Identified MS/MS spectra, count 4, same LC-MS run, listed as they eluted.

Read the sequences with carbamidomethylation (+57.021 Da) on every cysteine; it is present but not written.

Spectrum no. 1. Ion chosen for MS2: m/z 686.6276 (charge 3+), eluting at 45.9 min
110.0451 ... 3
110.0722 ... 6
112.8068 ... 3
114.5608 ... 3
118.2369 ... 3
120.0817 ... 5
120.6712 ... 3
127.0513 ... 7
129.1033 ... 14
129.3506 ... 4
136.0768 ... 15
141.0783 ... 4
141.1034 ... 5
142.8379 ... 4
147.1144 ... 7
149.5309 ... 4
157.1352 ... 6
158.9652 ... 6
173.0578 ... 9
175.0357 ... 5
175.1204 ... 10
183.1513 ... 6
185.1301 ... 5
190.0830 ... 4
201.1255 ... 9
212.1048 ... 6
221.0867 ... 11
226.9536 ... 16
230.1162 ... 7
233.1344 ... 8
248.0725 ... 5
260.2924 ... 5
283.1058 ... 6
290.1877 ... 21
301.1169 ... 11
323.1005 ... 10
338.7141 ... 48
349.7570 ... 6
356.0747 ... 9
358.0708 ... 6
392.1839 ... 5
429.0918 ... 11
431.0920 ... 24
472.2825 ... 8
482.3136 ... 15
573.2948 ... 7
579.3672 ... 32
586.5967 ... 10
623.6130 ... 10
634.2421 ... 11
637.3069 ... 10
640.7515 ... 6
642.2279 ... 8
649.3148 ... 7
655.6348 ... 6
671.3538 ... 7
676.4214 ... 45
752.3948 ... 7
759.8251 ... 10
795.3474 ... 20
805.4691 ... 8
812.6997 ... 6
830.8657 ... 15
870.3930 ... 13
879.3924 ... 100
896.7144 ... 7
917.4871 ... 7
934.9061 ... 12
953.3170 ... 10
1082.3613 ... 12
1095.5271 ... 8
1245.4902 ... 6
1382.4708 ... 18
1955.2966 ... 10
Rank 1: GDQPAASGDSDDDEPPPLPR, carrying a sodium ion in place of a proton (+21.982 Da) at an undetermined site 0.90
Organism: Homo sapiens
Peak annotations: 173.0578 b2, 175.1204 y1, 212.1048 int AAS-H2O, 230.1162 int AAS, 283.1058 b3-H2O, 290.1877 y5(2+), 301.1169 b3, 338.7141 y6(2+), 482.3136 y4, 579.3672 y5, 586.5967 y17(3+), 676.4214 y6, 759.8251 y14(2+), 795.3474 y15(2+), 805.4691 y7, 830.8657 y16(2+), 870.3930 y17-H2O(2+), 879.3924 y17(2+), 934.9061 y18-NH3(2+), 1382.4708 b14

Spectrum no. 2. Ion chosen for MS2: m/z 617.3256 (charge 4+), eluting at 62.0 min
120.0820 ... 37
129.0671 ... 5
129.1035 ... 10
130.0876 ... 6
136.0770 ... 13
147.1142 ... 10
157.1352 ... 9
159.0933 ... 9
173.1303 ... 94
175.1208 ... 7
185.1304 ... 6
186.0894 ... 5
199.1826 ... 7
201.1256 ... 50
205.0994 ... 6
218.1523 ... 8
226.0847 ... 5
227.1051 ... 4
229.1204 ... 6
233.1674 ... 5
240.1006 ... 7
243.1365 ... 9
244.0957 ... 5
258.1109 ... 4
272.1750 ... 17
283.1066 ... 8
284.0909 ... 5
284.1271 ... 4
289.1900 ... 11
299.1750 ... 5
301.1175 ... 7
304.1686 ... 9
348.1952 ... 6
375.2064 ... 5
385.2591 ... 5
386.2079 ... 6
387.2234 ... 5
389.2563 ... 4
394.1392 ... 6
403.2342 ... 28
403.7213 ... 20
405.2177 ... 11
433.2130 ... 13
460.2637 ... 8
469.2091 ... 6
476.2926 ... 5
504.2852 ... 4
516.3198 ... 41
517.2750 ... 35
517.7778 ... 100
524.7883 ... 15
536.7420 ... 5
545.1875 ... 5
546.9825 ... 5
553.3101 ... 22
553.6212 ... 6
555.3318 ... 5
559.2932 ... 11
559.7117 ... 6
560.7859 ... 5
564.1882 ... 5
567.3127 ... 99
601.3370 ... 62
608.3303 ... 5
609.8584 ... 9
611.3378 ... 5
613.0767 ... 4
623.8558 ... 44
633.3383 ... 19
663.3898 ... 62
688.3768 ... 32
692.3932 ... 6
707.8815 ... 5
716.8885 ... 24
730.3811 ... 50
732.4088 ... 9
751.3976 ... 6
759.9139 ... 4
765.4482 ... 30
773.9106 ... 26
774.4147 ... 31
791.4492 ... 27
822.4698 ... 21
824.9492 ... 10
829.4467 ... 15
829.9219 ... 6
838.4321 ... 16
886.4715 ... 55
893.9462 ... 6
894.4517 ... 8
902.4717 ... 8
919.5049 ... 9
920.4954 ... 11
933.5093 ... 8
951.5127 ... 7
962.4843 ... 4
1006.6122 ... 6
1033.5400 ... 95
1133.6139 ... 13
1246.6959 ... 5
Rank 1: VRLGEHNIDVLEGNEQFINAAK 0.99
Theoretical neutral mass: 2465.2663 Da; Bonds covered: 17 of 21; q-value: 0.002; Organism: Sus scrofa; Residues the ladder does not order: V1-E5
Peak annotations: 120.0820 imm(F), 129.1035 y1-H2O, 130.0876 y1-NH3, 147.1142 y1, 186.0894 int NA, 201.1256 y2-NH3, 218.1523 y2, 226.0847 int NE-H2O, 229.1204 int ID, 240.1006 int EQ-H2O, 243.1365 int LE, 244.0957 int NE, 258.1109 int EQ, 283.1066 int EGN-H2O, 289.1900 y3, 299.1750 int INA, 301.1175 int EGN, 375.2064 int FIN, 386.2079 y4-NH3, 403.2342 y4, 403.7213 b7(2+), 460.2637 b8(2+), 516.3198 y5, 517.7778 b9(2+), 555.3318 b5, 559.2932 b15(3+), 567.3127 b10(2+), 613.0767 precursor-NH3(4+), 623.8558 b11(2+), 663.3898 y6, 688.3768 b12(2+), 692.3932 b6, 707.8815 b13-H2O(2+), 716.8885 b13(2+), 773.9106 b14(2+), 774.4147 b14(2+) iso1, 791.4492 y7, 829.9219 b15-NH3(2+), 838.4321 b15(2+), 893.9462 b16-NH3(2+), 894.4517 b16-NH3(2+) iso1, 920.4954 y8, 1133.6139 b10, 1246.6959 b11

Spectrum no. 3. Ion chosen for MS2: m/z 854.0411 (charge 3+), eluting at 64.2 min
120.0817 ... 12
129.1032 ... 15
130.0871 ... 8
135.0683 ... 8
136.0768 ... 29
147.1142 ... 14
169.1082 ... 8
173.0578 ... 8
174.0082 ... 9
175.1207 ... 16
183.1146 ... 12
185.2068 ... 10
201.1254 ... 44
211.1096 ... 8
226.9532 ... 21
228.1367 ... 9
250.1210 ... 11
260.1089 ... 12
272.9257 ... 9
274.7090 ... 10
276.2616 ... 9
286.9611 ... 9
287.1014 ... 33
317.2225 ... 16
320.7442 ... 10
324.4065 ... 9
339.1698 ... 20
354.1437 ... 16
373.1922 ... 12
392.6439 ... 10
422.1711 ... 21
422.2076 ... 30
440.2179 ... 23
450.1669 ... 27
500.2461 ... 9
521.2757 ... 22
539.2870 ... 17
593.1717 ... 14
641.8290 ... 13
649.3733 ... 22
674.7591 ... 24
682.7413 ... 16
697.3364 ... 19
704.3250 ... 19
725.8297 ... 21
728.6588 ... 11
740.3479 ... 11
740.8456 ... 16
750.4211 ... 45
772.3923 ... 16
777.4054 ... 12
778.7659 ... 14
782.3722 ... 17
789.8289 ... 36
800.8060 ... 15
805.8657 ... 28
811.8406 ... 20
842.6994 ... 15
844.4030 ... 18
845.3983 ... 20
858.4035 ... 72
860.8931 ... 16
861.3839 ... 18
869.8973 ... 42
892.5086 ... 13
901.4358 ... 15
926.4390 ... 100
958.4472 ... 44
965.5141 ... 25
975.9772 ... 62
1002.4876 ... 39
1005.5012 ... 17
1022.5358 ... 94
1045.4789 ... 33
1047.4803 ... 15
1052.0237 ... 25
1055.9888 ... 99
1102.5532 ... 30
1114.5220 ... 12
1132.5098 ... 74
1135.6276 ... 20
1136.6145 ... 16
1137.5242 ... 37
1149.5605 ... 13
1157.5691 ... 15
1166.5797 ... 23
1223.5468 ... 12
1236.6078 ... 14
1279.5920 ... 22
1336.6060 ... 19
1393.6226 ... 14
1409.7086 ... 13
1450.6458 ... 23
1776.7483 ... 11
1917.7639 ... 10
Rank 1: N[+0.9840]GNYCVLQMDQSYKPDENEVR 0.90; or NGN[+0.9840]YCVLQMDQSYKPDENEVR 0.05
Theoretical neutral mass: 2559.1006 Da; Bonds covered: 12 of 20; Organism: Homo sapiens; Residues the ladder does not order: N1-G2, D10-Q11, Y13-K14, P15-V20
Peak annotations (best match): 136.0768 imm(Y), 173.0578 b2, 175.1207 y1, 287.1014 b3, 373.1922 int CVL, 422.1711 a4, 450.1669 b4, 500.2461 y4-NH3, 593.1717 b5-NH3, 740.3479 y12(2+), 740.8456 y12(2+) iso1, 805.8657 y13(2+), 858.4035 y7, 860.8931 y14-H2O(2+), 861.3839 y14-NH3(2+), 869.8973 y14(2+), 926.4390 y15(2+), 975.9772 y16(2+), 1047.4803 y17-NH3(2+), 1055.9888 y17(2+), 1137.5242 y18(2+), 1149.5605 y9, 1236.6078 y10

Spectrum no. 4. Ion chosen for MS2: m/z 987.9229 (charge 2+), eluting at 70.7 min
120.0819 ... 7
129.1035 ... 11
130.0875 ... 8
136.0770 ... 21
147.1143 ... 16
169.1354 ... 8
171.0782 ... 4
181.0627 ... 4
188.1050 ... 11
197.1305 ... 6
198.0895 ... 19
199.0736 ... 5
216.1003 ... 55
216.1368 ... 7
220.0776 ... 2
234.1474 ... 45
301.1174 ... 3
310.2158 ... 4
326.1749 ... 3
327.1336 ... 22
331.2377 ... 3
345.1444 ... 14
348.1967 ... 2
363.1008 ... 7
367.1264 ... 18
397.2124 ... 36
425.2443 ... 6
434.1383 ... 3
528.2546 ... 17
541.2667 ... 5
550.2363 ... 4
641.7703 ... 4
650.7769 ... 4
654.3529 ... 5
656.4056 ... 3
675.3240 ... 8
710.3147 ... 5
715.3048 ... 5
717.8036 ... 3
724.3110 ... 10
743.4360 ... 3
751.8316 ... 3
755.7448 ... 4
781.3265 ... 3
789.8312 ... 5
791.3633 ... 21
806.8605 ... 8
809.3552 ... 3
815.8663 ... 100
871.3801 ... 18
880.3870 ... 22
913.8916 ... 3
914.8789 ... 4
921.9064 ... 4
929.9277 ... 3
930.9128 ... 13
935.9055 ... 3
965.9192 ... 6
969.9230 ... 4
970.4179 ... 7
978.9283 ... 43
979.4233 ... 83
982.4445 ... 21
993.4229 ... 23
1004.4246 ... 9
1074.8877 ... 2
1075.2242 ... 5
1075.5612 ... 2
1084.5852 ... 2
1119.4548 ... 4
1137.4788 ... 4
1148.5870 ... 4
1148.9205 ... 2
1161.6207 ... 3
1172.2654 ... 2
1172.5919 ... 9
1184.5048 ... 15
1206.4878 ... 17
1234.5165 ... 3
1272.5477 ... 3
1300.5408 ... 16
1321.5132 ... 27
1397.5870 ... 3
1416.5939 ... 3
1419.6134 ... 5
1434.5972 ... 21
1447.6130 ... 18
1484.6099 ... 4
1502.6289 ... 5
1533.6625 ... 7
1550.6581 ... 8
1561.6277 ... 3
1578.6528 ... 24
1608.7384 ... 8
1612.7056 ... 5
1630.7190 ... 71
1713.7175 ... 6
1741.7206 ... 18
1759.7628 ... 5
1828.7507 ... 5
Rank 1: NTEPVLDSDGSYFMYSK plus a sodium ion in place of a proton (+21.982 Da), site not determined 0.90
Peak annotations: 120.0819 imm(F), 129.1035 y1-H2O, 130.0875 y1-NH3, 136.0770 imm(Y), 147.1143 y1, 169.1354 int PV-CO, 188.1050 a2, 197.1305 int PV, 198.0895 b2-H2O, 199.0736 b2-NH3, 216.1003 b2, 216.1368 y2-H2O, 234.1474 y2, 310.2158 int PVL, 326.1749 int EPV, 327.1336 b3-H2O, 345.1444 b3, 397.2124 y3, 528.2546 y4, 541.2667 b5, 654.3529 b6, 675.3240 y5, 717.8036 y12(2+), 791.3633 b7, 806.8605 y14-H2O(2+), 815.8663 y14(2+), 871.3801 y15-H2O(2+), 880.3870 y15(2+), 921.9064 y16-H2O(2+), 930.9128 y16(2+), 978.9283 precursor-H2O(2+), 979.4233 precursor-NH3(2+), 982.4445 y8, 993.4229 b9, 1137.4788 b11, 1184.5048 y10, 1272.5477 a12, 1300.5408 b12, 1321.5132 y11, 1416.5939 y12-H2O, 1419.6134 a13, 1434.5972 y12, 1447.6130 b13, 1533.6625 y13, 1550.6581 a14, 1561.6277 b14-NH3, 1578.6528 b14, 1612.7056 y14-H2O, 1630.7190 y14, 1713.7175 a15, 1741.7206 b15, 1759.7628 y15, 1828.7507 b16

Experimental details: This sample is of Homo sapiens origin. Experimental condition: strain: HEK293T; material: cells. Digestion of the proteins employed trypsin. Instrument = Orbitrap Fusion Lumos.